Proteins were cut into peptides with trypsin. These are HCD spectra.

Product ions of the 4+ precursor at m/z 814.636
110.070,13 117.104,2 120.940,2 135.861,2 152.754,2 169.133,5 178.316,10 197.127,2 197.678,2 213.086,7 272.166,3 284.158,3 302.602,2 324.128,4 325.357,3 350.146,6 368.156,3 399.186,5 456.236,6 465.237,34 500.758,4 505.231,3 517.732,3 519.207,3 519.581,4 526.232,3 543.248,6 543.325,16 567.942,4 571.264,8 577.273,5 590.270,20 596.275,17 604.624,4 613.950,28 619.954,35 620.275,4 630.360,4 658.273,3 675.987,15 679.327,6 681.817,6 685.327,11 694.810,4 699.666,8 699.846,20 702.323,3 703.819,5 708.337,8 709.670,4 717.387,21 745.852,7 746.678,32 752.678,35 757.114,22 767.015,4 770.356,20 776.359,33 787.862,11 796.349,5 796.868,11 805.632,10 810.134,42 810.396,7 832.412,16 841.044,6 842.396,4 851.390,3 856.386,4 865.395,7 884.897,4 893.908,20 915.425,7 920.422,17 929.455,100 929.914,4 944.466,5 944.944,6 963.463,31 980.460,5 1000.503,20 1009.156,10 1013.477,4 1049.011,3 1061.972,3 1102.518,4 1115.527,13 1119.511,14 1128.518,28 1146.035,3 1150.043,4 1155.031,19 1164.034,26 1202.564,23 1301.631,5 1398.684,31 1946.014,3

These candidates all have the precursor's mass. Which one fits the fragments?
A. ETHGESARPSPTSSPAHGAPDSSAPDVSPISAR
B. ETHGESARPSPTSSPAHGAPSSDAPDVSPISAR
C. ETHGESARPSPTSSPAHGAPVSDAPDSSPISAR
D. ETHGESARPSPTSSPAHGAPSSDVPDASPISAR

The peptide is ETHGESARPSPTSSPAHGAPVSDAPDSSPISAR (C).

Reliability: 99%
Peak labels:
ion	m/z
y_5+	543.325
y_5++	272.166
y_6+	630.360
y_7+	717.387
y_8+	832.412
y_9++	465.237
y_10+	1000.503
y_10++	500.758
y_11+	1115.527
y_12+	1202.564
y_13+	1301.631
y_14+	1398.684
y_14++	699.846
y_24++	1146.035
y_29+++	944.466
y_30+++	963.463
y_31+++	1009.156
y_31++++	757.114
b_3+	368.156
b_16++	796.868
b_17++	865.395
b_17+++	577.273
b_18++	893.908
b_18+++	596.275
b_19+++	619.954
b_21+++	685.327
b_23++	1128.518
b_23+++	752.678
b_24++	1164.034
b_24+++	776.359
y_9-H2O++	456.236
b_2-H2O+	213.086
b_3-H2O+	350.146
b_10-H2O++	517.732
b_14-H2O++	703.819
b_16-H2O++	787.862
b_17-H2O++	856.386
b_18-H2O++	884.897
b_19-H2O++	920.422
b_23-H2O++	1119.511
b_24-H2O++	1155.031
p-H2O++++	810.134
internal PV-CO	169.133
internal PV	197.127
internal PVS	284.158
internal HGE	324.128
internal PVSD	399.186
H immonium	110.070